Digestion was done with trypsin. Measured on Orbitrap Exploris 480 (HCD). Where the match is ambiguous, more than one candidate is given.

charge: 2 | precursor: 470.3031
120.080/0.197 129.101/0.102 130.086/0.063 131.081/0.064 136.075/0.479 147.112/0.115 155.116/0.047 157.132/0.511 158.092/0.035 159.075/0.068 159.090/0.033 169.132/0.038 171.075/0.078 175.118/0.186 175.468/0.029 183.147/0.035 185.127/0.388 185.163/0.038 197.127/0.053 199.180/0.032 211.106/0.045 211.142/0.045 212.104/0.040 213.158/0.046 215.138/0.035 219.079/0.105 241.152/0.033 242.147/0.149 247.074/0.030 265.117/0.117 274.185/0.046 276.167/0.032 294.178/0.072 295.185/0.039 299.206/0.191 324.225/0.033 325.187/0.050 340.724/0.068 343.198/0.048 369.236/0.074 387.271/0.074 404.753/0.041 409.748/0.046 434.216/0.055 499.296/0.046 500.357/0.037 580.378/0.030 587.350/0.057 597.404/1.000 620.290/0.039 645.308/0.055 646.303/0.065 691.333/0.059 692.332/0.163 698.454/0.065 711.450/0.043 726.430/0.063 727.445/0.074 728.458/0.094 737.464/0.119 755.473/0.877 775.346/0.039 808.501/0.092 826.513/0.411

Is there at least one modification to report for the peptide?
None to report.

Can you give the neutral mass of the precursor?
From (m/z − 1.00728) × 2 we get 938.592 Da.

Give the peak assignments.
131.081 -> int GT-CO, 157.132 -> a2+, 158.092 -> y1-NH3+, 159.075 -> int GT, 175.118 -> y1+, 183.147 -> int PL-CO, 185.127 -> b2+, 185.163 -> int IV-CO, 211.142 -> int PL, 213.158 -> int IV, 242.147 -> b3+, 274.185 -> y2+, 299.206 -> y5++, 324.225 -> int PLI, 325.187 -> b4-H2O+, 340.724 -> y6-H2O++, 343.198 -> b4+, 369.236 -> y7-H2O++, 387.271 -> y3+, 404.753 -> y8-H2O++, 500.357 -> y4+, 580.378 -> y5-NH3+, 597.404 -> y5+, 698.454 -> y6+, 737.464 -> y7-H2O+, 755.473 -> y7+, 808.501 -> y8-H2O+, 826.513 -> y8+

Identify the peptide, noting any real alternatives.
{"LAGTPLIVR": "99%"}

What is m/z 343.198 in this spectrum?
The peak at m/z 343.198 is b4+: the first 4 residues (LAGT), charge 1+.

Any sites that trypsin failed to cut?
Zero.